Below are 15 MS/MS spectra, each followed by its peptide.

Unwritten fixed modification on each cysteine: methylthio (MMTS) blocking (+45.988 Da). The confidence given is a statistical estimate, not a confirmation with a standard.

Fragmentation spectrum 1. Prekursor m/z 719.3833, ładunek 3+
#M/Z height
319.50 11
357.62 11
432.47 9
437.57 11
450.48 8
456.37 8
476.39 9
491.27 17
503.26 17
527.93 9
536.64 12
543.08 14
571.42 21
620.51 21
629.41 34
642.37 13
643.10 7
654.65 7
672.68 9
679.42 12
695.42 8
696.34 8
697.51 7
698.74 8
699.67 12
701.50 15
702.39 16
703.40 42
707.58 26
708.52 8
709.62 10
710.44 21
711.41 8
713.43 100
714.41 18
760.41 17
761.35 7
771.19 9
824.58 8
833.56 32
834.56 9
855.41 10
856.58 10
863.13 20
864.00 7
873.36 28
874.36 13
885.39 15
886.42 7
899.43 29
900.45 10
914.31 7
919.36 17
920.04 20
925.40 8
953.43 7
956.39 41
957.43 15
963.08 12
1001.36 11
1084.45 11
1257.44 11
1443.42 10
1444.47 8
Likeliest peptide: QGFSAPTAIQAQGWPIALSGR - 99%
Explained peaks: 432.47 [y_4]; 503.26 [y_5 +A]; 713.43 [y_7 +PI]; 899.43 [y_8 +W]; 450.48 [y_8(2+)]; 956.39 [y_9 +G]; 1084.45 [y_10 +Q]; 543.08 [y_10(2+)]; 642.37 [y_12(2+) +QA]; 698.74 [y_13(2+) +I]; 833.56 [y_16(2+) +PTA]; 491.27 [b_5]; 760.41 [b_8 +PTA]; 873.36 [b_9 +I]; 1001.36 [b_10 +Q]; 536.64 [b_11(2+) +A]; 1257.44 [b_13 +QG]; 629.41 [b_13(2+)]; 771.19 [b_15(2+) +WP]; 863.13 [b_17(2+) +IA]; 919.36 [b_18(2+) +L]; 963.08 [b_19(2+) +S]; 695.42 [y_7-18]; 696.34 [y_7-17]; 824.58 [y_16-18(2+)]; 855.41 [b_9-18]; 527.93 [b_11-18(2+)]; 620.51 [b_13-18(2+)]; 714.41 [y_7 13C]; 761.35 [b_8 13C]; 874.36 [b_9 13C]; 900.45 [y_8 13C]; 957.43 [y_9 13C]

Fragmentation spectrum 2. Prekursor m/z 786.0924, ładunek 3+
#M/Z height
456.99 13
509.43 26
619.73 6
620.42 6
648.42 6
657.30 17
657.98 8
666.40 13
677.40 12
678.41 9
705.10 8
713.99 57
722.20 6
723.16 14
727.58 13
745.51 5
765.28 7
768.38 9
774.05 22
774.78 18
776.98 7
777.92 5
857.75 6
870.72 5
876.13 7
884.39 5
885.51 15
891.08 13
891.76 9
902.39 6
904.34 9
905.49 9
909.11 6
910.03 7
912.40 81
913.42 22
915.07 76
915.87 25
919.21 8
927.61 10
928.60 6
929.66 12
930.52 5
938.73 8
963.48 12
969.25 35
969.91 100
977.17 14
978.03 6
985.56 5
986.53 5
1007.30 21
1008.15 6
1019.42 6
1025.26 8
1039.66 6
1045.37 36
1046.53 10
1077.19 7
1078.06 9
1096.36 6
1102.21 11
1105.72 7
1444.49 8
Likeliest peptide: QGSTTIGTGVVTQTLPPLTDLEK - 90%
Explained peaks: 912.40 [y_8]; 456.99 [y_8(2+)]; 902.39 [b_10]; 666.40 [b_14(2+)]; 723.16 [b_15(2+) +L]; 1077.19 [y_21-18(2+)]; 884.39 [b_10-18]; 657.30 [b_14-18(2+)]; 713.99 [b_15-18(2+)]; 913.42 [y_8 13C]

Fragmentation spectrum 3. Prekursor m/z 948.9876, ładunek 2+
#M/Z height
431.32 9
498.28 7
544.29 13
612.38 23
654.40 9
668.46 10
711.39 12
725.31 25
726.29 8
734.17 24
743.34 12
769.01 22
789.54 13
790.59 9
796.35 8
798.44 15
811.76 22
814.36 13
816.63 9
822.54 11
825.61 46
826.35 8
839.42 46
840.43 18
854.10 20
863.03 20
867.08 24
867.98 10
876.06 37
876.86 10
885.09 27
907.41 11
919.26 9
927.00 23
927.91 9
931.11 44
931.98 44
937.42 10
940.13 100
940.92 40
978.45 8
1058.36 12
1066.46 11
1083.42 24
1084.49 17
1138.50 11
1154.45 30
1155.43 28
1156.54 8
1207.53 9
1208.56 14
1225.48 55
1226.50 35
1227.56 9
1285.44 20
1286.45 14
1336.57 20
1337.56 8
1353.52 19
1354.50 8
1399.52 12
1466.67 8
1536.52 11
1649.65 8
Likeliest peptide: TAEELQAAEDKVNHLTK - 99%
Explained peaks: 498.28 [y_4]; 711.39 [y_6 +VN]; 839.42 [y_7 +K]; 1083.42 [y_9 +ED]; 1154.45 [y_10 +A]; 1225.48 [y_11 +A]; 1353.52 [y_12 +Q]; 1466.67 [y_13 +L]; 798.44 [y_14(2+) +E]; 863.03 [y_15(2+) +E]; 743.34 [b_7]; 814.36 [b_8 +A]; 1058.36 [b_10 +ED]; 1285.44 [b_12 +KV]; 1399.52 [b_13 +N]; 1536.52 [b_14 +H]; 1649.65 [b_15 +L]; 825.61 [b_15(2+)]; 876.06 [b_16(2+) +T]; 1207.53 [y_11-18]; 1336.57 [y_12-17]; 940.13 [p-18(2+)]; 840.43 [y_7 13C]; 1084.49 [y_9 13C]; 1226.50 [y_11 13C]; 1286.45 [b_12 13C]; 1337.56 [y_12-17 13C]; 1354.50 [y_12 13C]

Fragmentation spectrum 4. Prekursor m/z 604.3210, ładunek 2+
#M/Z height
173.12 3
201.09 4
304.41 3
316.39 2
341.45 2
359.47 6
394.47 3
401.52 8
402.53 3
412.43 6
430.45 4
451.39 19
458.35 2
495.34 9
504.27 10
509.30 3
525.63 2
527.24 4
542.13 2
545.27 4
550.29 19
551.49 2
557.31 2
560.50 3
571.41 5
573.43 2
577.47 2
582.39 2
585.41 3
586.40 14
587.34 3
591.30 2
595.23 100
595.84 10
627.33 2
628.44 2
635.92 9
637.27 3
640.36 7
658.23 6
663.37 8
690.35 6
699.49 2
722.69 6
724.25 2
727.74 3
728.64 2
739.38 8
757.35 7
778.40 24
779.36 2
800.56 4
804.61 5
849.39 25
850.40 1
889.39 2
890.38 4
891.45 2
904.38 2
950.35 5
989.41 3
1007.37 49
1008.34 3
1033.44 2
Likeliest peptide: SLGTADIVFER - 99%
Explained peaks: 451.39 [y_3 +FER]; 550.29 [y_4 +V]; 663.37 [y_5 +I]; 778.40 [y_6 +D]; 849.39 [y_7 +A]; 1007.37 [y_9 +GT]; 504.27 [y_9(2+)]; 201.09 [b_2 +SL]; 545.27 [b_6]; 658.23 [b_7 +I]; 757.35 [b_8 +V]; 1033.44 [b_10 +FE]; 989.41 [y_9-18]; 495.34 [y_9-18(2+)]; 527.24 [b_6-18]; 640.36 [b_7-18]; 739.38 [b_8-18]; 173.12 [a_2]; 595.23 [p-18(2+)]; 551.49 [y_4 13C]; 779.36 [y_6 13C]; 850.40 [y_7 13C]; 1008.34 [y_9 13C]

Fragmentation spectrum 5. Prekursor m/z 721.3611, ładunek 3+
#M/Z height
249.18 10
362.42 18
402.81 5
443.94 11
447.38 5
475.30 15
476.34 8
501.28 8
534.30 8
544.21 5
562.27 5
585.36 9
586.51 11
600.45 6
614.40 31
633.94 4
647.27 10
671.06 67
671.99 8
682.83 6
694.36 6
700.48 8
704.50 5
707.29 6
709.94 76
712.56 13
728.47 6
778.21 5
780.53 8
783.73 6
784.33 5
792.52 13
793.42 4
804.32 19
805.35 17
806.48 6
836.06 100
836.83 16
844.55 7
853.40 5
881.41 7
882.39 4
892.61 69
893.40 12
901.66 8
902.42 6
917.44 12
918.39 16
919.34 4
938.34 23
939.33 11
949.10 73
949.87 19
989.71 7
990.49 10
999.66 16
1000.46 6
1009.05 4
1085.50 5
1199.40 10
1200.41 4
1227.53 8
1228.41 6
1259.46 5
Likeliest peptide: QHLLSQDLPEDWDKNPVK - 90%
Explained peaks: 585.36 [y_5]; 700.48 [y_6 +D]; 443.94 [y_7(2+) +W]; 501.28 [y_8(2+) +D]; 1227.53 [y_10 +PE]; 614.40 [y_10(2+)]; 671.06 [y_11(2+) +L]; 728.47 [y_12(2+) +D]; 792.52 [y_13(2+) +Q]; 836.06 [y_14(2+) +S]; 892.61 [y_15(2+) +L]; 949.10 [y_16(2+) +L]; 707.29 [b_6]; 853.40 [b_14(2+)]; 249.18 [b_2-17]; 475.30 [b_4-17]; 562.27 [b_5-17]; 804.32 [b_7-18]; 917.44 [b_8-18]; 918.39 [b_8-17]; 780.53 [b_13-18(2+)]; 844.55 [b_14-18(2+)]; 999.66 [b_17-18(2+)]; 919.34 [b_8-17 13C]; 1228.41 [y_10 13C]

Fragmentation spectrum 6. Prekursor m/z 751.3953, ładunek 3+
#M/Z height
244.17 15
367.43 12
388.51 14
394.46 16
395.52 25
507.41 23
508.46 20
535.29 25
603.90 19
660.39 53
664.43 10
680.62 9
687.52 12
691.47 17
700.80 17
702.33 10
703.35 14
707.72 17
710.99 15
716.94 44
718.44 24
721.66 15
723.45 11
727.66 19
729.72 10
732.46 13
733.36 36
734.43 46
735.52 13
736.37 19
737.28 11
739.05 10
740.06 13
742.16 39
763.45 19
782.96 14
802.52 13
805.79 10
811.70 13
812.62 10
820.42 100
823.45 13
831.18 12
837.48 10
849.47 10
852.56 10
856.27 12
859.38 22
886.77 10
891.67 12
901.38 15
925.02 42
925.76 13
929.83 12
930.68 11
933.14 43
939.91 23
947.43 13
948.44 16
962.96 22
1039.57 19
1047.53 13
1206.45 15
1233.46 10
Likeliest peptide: LATSEGSSSSSIVLLGDIFNVR - 90%
Explained peaks: 535.29 [y_4]; 763.45 [y_6 +DI]; 733.36 [b_8]; 603.90 [b_13(2+)]; 660.39 [b_14(2+) +L]; 859.38 [b_18(2+)]; 933.14 [b_19(2+) +F]; 1039.57 [b_21(2+) +NV]; 736.37 [b_16-18(2+)]; 716.94 [y_13(2+) or b_15(2+)]; 820.42 [y_7 or b_9]

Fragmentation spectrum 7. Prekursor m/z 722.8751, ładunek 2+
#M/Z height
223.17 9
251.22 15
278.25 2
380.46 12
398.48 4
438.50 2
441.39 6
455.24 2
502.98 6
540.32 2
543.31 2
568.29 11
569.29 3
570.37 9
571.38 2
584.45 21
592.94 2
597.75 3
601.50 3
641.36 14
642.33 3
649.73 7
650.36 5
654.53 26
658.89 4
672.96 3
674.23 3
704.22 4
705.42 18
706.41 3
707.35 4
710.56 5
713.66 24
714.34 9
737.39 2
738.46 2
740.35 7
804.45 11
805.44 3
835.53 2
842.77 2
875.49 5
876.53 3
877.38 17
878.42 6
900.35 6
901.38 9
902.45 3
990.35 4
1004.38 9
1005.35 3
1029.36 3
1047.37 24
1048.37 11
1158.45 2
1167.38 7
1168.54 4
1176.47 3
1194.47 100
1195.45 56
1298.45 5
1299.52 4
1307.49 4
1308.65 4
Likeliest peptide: HIFGLHVAEYMK - 99%
Explained peaks: 278.25 [y_2 +MK]; 441.39 [y_3 +Y]; 570.37 [y_4 +E]; 641.36 [y_5 +A]; 740.35 [y_6 +V]; 877.38 [y_7 +H]; 990.35 [y_8 +L]; 1047.37 [y_9 +G]; 1194.47 [y_10 +F]; 597.75 [y_10(2+)]; 654.53 [y_11(2+) +I]; 251.22 [b_2 +HI]; 455.24 [b_4 +FG]; 568.29 [b_5 +L]; 705.42 [b_6 +H]; 804.45 [b_7 +V]; 875.49 [b_8 +A]; 1004.38 [b_9 +E]; 584.45 [b_10(2+) +Y]; 1298.45 [b_11 +M]; 1176.47 [y_10-18]; 223.17 [a_2]; 540.32 [a_5]; 713.66 [p-18(2+)]; 569.29 [b_5 13C]; 571.38 [y_4 13C]; 642.33 [y_5 13C]; 706.41 [b_6 13C]; 805.44 [b_7 13C]; 876.53 [b_8 13C]; 878.42 [y_7 13C]; 1005.35 [b_9 13C]; 1048.37 [y_9 13C]; 1195.45 [y_10 13C]; 1299.52 [b_11 13C]

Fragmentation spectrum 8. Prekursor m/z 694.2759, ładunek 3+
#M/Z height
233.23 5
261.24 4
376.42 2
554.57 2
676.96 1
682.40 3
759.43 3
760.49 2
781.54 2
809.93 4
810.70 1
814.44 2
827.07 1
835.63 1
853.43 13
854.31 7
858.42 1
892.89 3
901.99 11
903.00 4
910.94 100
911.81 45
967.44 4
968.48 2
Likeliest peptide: FLDSTNCTEHEGELYCK - 90%
Explained peaks: 759.43 [y_12(2+)]; 809.93 [y_13(2+) +T]; 853.43 [y_14(2+) +S]; 910.94 [y_15(2+) +D]; 967.44 [y_16(2+) +L]; 261.24 [b_2 +FL]; 901.99 [y_15-18(2+)]; 233.23 [a_2]

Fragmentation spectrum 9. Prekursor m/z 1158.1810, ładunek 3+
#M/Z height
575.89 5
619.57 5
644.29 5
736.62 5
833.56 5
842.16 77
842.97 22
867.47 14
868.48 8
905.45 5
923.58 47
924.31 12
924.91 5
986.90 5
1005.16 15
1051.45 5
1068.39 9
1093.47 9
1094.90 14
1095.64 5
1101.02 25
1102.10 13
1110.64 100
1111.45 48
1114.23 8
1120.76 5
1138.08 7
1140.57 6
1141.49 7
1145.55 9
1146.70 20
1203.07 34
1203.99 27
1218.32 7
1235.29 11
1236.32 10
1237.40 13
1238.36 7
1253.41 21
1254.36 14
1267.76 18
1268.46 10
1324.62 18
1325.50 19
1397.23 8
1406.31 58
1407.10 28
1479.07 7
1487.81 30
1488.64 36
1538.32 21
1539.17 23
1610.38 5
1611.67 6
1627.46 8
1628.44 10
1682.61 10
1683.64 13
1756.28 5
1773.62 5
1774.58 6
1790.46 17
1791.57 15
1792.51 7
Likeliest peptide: DGPQTYYNEGGAPNYYPNSFSGPEPSGHAALSK - 99%
Explained peaks: 867.47 [y_9]; 1093.47 [y_11 +PE]; 575.89 [y_12(2+) +G]; 1237.40 [y_13 +S]; 619.57 [y_13(2+)]; 736.62 [y_15(2+) +SF]; 1682.61 [y_17 +PN]; 842.16 [y_17(2+)]; 923.58 [y_18(2+) +Y]; 1005.16 [y_19(2+) +Y]; 1110.64 [y_21(2+) +PN]; 1203.07 [y_24(2+) +GGA]; 1267.76 [y_25(2+) +E]; 1324.62 [y_26(2+) +N]; 1406.31 [y_27(2+) +Y]; 1487.81 [y_28(2+) +Y]; 1538.32 [y_29(2+) +T]; 1101.02 [y_31(3+) +PQ]; 1068.39 [b_9]; 1253.41 [b_12 +GGA]; 1627.46 [b_15 +PNY]; 1790.46 [b_16 +Y]; 1397.23 [y_27-18(2+)]; 644.29 [b_6-18]; 1051.45 [b_9-17]; 1235.29 [b_12-18]; 1773.62 [b_16-17]; 868.48 [y_9 13C]; 1236.32 [b_12-18 13C]; 1238.36 [y_13 13C]; 1254.36 [b_12 13C]; 1628.44 [b_15 13C]; 1774.58 [b_16-17 13C]; 1791.57 [b_16 13C]

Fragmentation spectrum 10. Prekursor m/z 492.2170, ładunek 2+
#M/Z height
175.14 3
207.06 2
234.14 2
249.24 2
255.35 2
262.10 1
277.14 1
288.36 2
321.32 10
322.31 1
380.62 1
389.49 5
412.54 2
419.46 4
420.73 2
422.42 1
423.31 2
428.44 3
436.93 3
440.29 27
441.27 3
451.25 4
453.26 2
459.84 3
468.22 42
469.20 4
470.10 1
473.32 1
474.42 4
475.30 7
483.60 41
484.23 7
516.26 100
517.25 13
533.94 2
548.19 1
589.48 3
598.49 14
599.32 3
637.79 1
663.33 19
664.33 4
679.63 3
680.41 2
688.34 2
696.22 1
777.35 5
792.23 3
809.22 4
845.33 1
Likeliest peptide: CGNFPMLR - 99%
Explained peaks: 175.14 [y_1 +R]; 288.36 [y_2 +L]; 516.26 [y_4 +PM]; 663.33 [y_5 +F]; 777.35 [y_6 +N]; 321.32 [b_3 +CGN]; 468.22 [b_4 +F]; 809.22 [b_7 +PML]; 451.25 [b_4-17]; 792.23 [b_7-17]; 483.60 [p-18(2+)]; 469.20 [b_4 13C]; 517.25 [y_4 13C]; 664.33 [y_5 13C]

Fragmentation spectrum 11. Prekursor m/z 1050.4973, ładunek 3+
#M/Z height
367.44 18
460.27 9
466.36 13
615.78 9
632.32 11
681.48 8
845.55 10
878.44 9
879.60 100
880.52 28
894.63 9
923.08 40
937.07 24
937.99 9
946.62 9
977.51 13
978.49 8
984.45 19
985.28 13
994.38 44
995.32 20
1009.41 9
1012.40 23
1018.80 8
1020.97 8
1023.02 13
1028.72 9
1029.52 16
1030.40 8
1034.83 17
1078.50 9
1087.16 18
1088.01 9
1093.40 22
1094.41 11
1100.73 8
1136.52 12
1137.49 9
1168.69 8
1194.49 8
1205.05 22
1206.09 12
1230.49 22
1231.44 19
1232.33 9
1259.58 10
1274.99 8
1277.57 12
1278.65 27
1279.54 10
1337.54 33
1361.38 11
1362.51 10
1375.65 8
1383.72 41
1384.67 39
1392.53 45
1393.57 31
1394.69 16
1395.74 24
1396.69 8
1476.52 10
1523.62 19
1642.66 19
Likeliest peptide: VVNAPIFHVNADDPEAVMHVCNVAAEWR - 99%
Explained peaks: 632.32 [y_5]; 994.38 [y_8 +CNV]; 1093.40 [y_9 +V]; 1230.49 [y_10 +H]; 615.78 [y_10(2+)]; 1361.38 [y_11 +M]; 879.60 [y_15(2+)]; 937.07 [y_16(2+) +D]; 1087.16 [y_19(2+) +NAD]; 1136.52 [y_20(2+) +V]; 1205.05 [y_21(2+) +H]; 1278.65 [y_22(2+) +F]; 1383.72 [y_24(2+) +PI]; 923.08 [y_24(3+)]; 946.62 [y_25(3+) +A]; 1476.52 [y_26(2+) +N]; 984.45 [y_26(3+)]; 878.44 [b_8]; 977.51 [b_9 +V]; 1277.57 [b_12 +NAD]; 1392.53 [b_13 +D]; 1375.65 [b_13-17]; 845.55 [b_16(2+) or y_7]; 1259.58 [b_23(2+) or b_12-18]; 978.49 [b_9 13C]; 995.32 [y_8 13C]; 1094.41 [y_9 13C]; 1231.44 [y_10 13C]; 1362.51 [y_11 13C]; 1393.57 [b_13 13C]

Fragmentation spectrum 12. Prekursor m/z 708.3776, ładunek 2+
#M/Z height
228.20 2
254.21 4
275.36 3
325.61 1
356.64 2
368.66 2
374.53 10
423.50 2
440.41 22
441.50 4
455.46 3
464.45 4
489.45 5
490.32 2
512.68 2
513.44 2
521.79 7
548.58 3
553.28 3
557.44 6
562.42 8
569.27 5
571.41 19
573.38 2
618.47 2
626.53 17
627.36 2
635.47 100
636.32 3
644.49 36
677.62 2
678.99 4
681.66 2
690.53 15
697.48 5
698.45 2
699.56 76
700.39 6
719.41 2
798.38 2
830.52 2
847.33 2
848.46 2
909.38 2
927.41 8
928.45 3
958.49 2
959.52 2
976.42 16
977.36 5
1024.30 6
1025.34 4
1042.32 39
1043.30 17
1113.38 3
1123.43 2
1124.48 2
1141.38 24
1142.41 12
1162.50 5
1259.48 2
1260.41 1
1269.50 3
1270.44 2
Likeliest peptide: RPADEKTEDVKK - 99%
Explained peaks: 275.36 [y_2 +KK]; 374.53 [y_3 +V]; 489.45 [y_4 +D]; 618.47 [y_5 +E]; 719.41 [y_6 +T]; 847.33 [y_7 +K]; 976.42 [y_8 +E]; 1162.50 [y_10 +AD]; 254.21 [b_2 +RP]; 440.41 [b_4 +AD]; 569.27 [b_5 +E]; 697.48 [b_6 +K]; 798.38 [b_7 +T]; 927.41 [b_8 +E]; 1042.32 [b_9 +D]; 1141.38 [b_10 +V]; 571.41 [b_10(2+)]; 1269.50 [b_11 +K]; 635.47 [b_11(2+)]; 830.52 [y_7-17]; 958.49 [y_8-18]; 909.38 [b_8-18]; 1123.43 [b_10-18]; 626.53 [b_11-18(2+)]; 699.56 [p-18(2+)]; 441.50 [b_4 13C]; 490.32 [y_4 13C]; 698.45 [b_6 13C]; 928.45 [b_8 13C]; 977.36 [y_8 13C]; 1043.30 [b_9 13C]; 1142.41 [b_10 13C]; 1270.44 [b_11 13C]

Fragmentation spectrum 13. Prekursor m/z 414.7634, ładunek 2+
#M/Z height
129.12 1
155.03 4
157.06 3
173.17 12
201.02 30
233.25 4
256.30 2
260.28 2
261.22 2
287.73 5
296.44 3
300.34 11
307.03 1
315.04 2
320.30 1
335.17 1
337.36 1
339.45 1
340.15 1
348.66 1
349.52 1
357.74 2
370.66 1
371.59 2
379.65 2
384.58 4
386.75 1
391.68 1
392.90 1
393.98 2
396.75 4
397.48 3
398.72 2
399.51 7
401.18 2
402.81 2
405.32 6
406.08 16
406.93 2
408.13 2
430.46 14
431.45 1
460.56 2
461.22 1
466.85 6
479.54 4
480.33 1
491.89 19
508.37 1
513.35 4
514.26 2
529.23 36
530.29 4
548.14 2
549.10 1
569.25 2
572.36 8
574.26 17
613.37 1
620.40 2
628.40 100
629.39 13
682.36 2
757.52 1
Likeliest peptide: AEVVGLLK - 99%
Explained peaks: 260.28 [y_2 +LK]; 430.46 [y_4 +GL]; 529.23 [y_5 +V]; 628.40 [y_6 +V]; 201.02 [b_2 +AE]; 300.34 [b_3 +V]; 569.25 [b_6 +VGL]; 682.36 [b_7 +L]; 173.17 [a_2]; 406.08 [p-18(2+)]; 431.45 [y_4 13C]; 530.29 [y_5 13C]; 629.39 [y_6 13C]

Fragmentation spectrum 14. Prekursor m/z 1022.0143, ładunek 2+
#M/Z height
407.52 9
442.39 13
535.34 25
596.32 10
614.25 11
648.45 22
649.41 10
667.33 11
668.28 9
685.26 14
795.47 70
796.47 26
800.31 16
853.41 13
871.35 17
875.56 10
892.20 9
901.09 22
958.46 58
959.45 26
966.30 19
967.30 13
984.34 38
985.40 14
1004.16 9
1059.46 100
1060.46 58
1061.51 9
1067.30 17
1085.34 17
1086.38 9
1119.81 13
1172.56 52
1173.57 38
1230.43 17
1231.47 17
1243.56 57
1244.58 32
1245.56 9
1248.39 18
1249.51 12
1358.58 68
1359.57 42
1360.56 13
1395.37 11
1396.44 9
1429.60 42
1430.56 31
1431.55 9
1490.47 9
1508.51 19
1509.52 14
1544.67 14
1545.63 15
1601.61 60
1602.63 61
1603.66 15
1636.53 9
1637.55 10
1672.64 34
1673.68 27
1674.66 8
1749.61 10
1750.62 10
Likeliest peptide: GGQQAGDADALTYFIQLFK - 99%
Explained peaks: 535.34 [y_4]; 795.47 [y_6 +FI]; 958.46 [y_7 +Y]; 1059.46 [y_8 +T]; 1172.56 [y_9 +L]; 1243.56 [y_10 +A]; 1358.58 [y_11 +D]; 1429.60 [y_12 +A]; 1544.67 [y_13 +D]; 1601.61 [y_14 +G]; 1672.64 [y_15 +A]; 901.09 [y_16(2+) +Q]; 614.25 [b_7]; 685.26 [b_8 +A]; 800.31 [b_9 +D]; 871.35 [b_10 +A]; 984.34 [b_11 +L]; 1085.34 [b_12 +T]; 1248.39 [b_13 +Y]; 1395.37 [b_14 +F]; 1508.51 [b_15 +I]; 1636.53 [b_16 +Q]; 1749.61 [b_17 +L]; 966.30 [b_11-18]; 1067.30 [b_12-18]; 1230.43 [b_13-18]; 1490.47 [b_15-18]; 796.47 [y_6 13C]; 959.45 [y_7 13C]; 985.40 [b_11 13C]; 1060.46 [y_8 13C]; 1086.38 [b_12 13C]; 1173.57 [y_9 13C]; 1231.47 [b_13-18 13C]; 1244.58 [y_10 13C]; 1249.51 [b_13 13C]; 1359.57 [y_11 13C]; 1396.44 [b_14 13C]; 1430.56 [y_12 13C]; 1509.52 [b_15 13C]; 1545.63 [y_13 13C]; 1602.63 [y_14 13C]; 1637.55 [b_16 13C]; 1673.68 [y_15 13C]; 1750.62 [b_17 13C]

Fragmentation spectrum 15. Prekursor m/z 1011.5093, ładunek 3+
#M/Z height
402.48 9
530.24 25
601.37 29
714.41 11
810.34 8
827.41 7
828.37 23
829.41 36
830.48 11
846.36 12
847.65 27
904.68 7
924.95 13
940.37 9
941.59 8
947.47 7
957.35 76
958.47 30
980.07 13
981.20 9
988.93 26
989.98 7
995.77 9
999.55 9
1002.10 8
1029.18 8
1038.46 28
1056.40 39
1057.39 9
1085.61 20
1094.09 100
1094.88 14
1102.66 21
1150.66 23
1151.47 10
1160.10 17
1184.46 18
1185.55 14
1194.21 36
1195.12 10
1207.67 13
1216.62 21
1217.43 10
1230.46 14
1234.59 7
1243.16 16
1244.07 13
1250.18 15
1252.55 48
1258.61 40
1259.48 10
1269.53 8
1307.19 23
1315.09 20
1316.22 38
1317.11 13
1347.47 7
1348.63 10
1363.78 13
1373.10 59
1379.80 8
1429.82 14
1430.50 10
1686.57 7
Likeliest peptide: SSTGAIESLPVKVDGDEYQVQDLAQINR - 99%
Explained peaks: 530.24 [y_4]; 601.37 [y_5 +A]; 714.41 [y_6 +L]; 829.41 [y_7 +D]; 957.35 [y_8 +Q]; 1056.40 [y_9 +V]; 1184.46 [y_10 +Q]; 1347.47 [y_11 +Y]; 995.77 [y_17(2+)]; 1094.09 [y_19(2+) +PV]; 1150.66 [y_20(2+) +L]; 1194.21 [y_21(2+) +S]; 1258.61 [y_22(2+) +E]; 1315.09 [y_23(2+) +I]; 846.36 [b_9]; 1269.53 [b_13]; 924.95 [b_18(2+)]; 988.93 [b_19(2+) +Q]; 1102.66 [b_21(2+) +VQ]; 1160.10 [b_22(2+) +D]; 1216.62 [b_23(2+) +L]; 1316.22 [b_25(2+) +AQ]; 1373.10 [b_26(2+) +I]; 940.37 [y_8-17]; 947.47 [y_26-18(3+)]; 828.37 [b_9-18]; 980.07 [b_19-18(2+)]; 1207.67 [b_23-18(2+)]; 1243.16 [b_24-18(2+)]; 1307.19 [b_25-18(2+)]; 1363.78 [b_26-18(2+)]; 1038.46 [b_20(2+) or y_9-18]; 1252.55 [b_24(2+) or b_13-17]; 1429.82 [y_26(2+) or b_27(2+)]; 830.48 [y_7 13C]; 958.47 [y_8 13C]; 1057.39 [y_9 13C]; 1185.55 [y_10 13C]

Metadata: The sample is from Bemisia tabaci. Whole-body proteomes of nine laboratory-reared whitefly populations from two cryptic species (MEAM1 and MED) differing in their ability to transmit Tomato yellow leaf curl virus were compared. The aim was to find insect and bacterial symbiont proteins associated with efficient virus transmission, with three biological and three technical replicates per population. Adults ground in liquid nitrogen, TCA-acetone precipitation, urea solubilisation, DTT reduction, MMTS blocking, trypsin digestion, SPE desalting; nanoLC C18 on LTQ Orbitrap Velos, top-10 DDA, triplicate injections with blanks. Proteolytic enzyme: trypsin. Measured on LTQ Orbitrap Velos. MS2 resolution: low (0.5 m/z tolerance).